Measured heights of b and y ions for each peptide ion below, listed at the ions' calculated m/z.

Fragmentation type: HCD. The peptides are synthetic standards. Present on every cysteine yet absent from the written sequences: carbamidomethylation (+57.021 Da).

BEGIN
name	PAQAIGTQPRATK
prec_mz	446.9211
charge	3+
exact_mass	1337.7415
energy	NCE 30
147.11:17 y1+
169.10:45 b2+
248.16:4 y2+
286.68:6 y5++
297.16:41 b3+
319.20:3 y3+
350.71:2 y6++
368.19:40 b4+
401.23:10 y7++
429.74:44 y8++
475.30:3 y4+
481.28:9 b5+
486.29:34 y9++
521.80:37 y10++
538.30:5 b6+
572.35:100 y5+
585.83:23 y11++
621.35:35 y12++
639.35:2 b7+
700.41:26 y6+
801.46:19 y7+
858.48:91 y8+
971.56:30 y9+
1042.60:23 y10+
END

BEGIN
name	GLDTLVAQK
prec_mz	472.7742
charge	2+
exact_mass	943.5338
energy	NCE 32
147.11:16 y1+
171.11:61 b2+
275.17:20 y2+
286.14:14 b3+
346.21:58 y3+
387.19:9 b4+
445.28:44 y4+
500.27:12 b5+
558.36:31 y5+
659.41:38 y6+
774.44:100 y7+
END

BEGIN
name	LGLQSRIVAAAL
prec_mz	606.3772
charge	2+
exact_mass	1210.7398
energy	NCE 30
132.10:51 y1+
171.11:14 b2+
203.14:89 y2+
274.18:11 y3+
284.20:23 b3+
328.20:8 b6++
345.21:9 y4+
384.74:23 b7++
412.26:5 b4+
434.27:34 b8++
469.79:88 b9++
505.31:38 b10++
540.83:7 b11++
655.39:23 b6+
713.47:3 y7+
768.47:32 b7+
800.50:21 y8+
867.54:49 b8+
928.56:22 y9+
938.58:67 b9+
1009.62:100 b10+
1080.65:46 b11+
1098.66:12 y11+
END

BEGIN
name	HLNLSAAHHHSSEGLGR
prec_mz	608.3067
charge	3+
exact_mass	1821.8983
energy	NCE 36
175.12:13 y1+
232.14:6 y2+
251.15:72 b2+
365.19:9 b3+
402.25:21 y4+
421.71:23 y8++
422.72:2 b8++
478.28:4 b4+
490.24:25 y9++
491.25:4 b9++
531.29:6 y5+
558.77:13 y10++
565.31:2 b5+
594.29:19 y11++
603.30:4 b11++
618.32:28 y6+
629.81:9 y12++
636.35:6 b6+
673.32:21 y13++
705.35:81 y7+
707.38:21 b7+
729.86:15 y14++
786.88:34 y15++
842.41:100 y8+
843.43:53 y16++
844.44:30 b8+
979.47:51 y9+
981.50:8 b9+
1116.53:17 y10+
1187.57:8 y11+
1258.60:2 y12+
1345.64:6 y13+
END

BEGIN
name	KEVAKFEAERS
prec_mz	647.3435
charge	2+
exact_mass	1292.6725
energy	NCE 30
106.05:4 y1+
258.14:15 b2+
262.15:11 y2+
357.21:27 b3+
428.25:32 b4+
433.72:8 y7++
462.23:15 y4+
518.77:53 y9++
556.35:35 b5+
583.30:62 y10++
591.27:32 y5+
594.82:36 b10++
703.41:11 b6+
738.34:100 y6+
832.46:11 b7+
866.44:72 y7+
937.47:76 y8+
1032.54:9 b9+
1036.54:71 y9+
1165.58:31 y10+
END

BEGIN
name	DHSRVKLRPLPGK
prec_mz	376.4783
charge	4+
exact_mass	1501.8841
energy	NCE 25
147.11:8 y1+
248.62:4 b4++
253.09:24 b2+
301.19:6 y3+
331.53:6 b8+++
388.60:4 y10+++
390.76:2 y7++
401.58:10 b10+++
417.61:100 y11+++
433.93:8 b11+++
452.93:71 b12+++
454.81:2 y8++
463.29:6 y12+++
496.79:2 b8++
504.34:2 y9++
601.86:10 b10++
END

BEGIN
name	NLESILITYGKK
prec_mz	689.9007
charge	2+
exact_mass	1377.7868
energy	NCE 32
147.11:9 y1+
228.13:100 b2+
275.21:5 y2+
332.23:17 y3+
357.18:45 b3+
444.21:15 b4+
468.30:1 y8++
495.29:20 y4+
511.82:4 y9++
557.29:6 b5+
576.34:11 y10++
596.34:46 y5+
632.88:9 y11++
670.38:5 b6+
709.42:46 y6+
822.51:73 y7+
935.59:27 y8+
1022.62:84 y9+
1151.67:90 y10+
END

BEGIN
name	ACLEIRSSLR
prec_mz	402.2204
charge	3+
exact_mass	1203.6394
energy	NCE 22
232.08:12 b2+
366.23:9 y6++
430.75:14 y7++
487.29:100 y8++
567.31:35 y9++
END

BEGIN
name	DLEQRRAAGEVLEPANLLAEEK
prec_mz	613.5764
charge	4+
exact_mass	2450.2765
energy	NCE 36
147.11:24 y1+
229.12:6 b2+
276.16:11 y2+
314.17:2 b8+++
358.16:1 b3+
405.20:7 y3+
476.24:26 y4+
492.77:19 y9++
499.26:3 b9++
563.78:64 b10++
589.32:26 y5+
613.32:85 b11++
621.66:3 b17+++
663.37:4 y12++
669.86:51 b12++
702.40:10 y6+
734.38:100 b13++
782.91:2 b14++
798.42:2 b6+
816.45:14 y7+
818.43:15 b15++
875.45:19 b16++
887.48:7 y8+
931.99:4 b17++
984.54:10 y9+
END

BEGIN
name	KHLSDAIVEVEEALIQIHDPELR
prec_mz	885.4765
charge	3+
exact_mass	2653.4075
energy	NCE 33
175.12:24 y1+
266.16:12 b2+
288.20:23 y2+
315.17:14 y5++
379.25:11 b3+
383.70:10 y6++
417.25:5 y3+
432.75:4 b8++
466.28:4 b4+
497.27:14 b9++
514.30:100 y4+
546.81:8 b10++
611.33:18 b11++
617.35:6 y10++
629.33:18 y5+
652.34:5 b6+
675.85:22 b12++
711.37:20 b13++
765.43:15 b7+
766.38:37 y6+
767.91:6 b14++
864.49:11 b8+
879.47:24 y7+
888.48:6 b16++
993.54:13 b9+
1007.53:35 y8+
1092.60:10 b10+
1120.61:28 y9+
1138.59:6 y20++
1233.69:9 y10+
1304.73:8 y11+
END

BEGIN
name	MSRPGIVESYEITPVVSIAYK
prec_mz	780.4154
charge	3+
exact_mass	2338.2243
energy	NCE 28
147.11:10 y1+
310.18:5 y2+
375.18:8 b3+
381.21:10 y3+
435.73:8 b8++
438.76:35 y8++
479.24:11 b9++
489.29:9 y9++
581.33:15 y5+
625.30:25 b11++
642.34:7 b6+
680.40:23 y6+
681.84:10 b12++
732.36:17 b13++
741.41:10 b7+
779.47:7 y7+
870.45:17 b8+
876.52:100 y8+
957.48:19 b9+
977.57:47 y9+
1090.65:21 y10+
1120.55:17 b10+
1219.69:10 y11+
1249.59:55 b11+
1362.67:15 b12+
1463.72:9 b13+
END